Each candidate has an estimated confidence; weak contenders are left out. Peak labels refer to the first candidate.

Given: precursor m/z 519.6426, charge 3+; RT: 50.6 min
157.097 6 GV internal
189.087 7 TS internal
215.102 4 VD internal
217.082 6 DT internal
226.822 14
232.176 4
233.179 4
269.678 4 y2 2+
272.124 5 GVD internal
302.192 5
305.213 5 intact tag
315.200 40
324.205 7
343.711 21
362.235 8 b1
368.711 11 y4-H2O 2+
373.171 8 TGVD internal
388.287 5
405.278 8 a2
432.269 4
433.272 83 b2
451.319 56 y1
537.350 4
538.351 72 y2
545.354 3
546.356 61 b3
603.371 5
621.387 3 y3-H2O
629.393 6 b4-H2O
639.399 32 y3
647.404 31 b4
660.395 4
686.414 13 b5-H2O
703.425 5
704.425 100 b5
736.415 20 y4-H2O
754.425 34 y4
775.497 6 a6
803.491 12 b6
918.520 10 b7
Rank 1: [TMTpro]-GAITGVDTSK[TMTpro] (99%)
Mods: a TMTpro tag on the N-terminus and a TMTpro tag on K10
Precursor mass error: -0.4 ppm
Explained intensity: 83%
Bond coverage: 9 of 9
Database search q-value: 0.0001
Order not fixed by the main ion series: none

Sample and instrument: Digested with trypsin. Instrument | Orbitrap Fusion Lumos.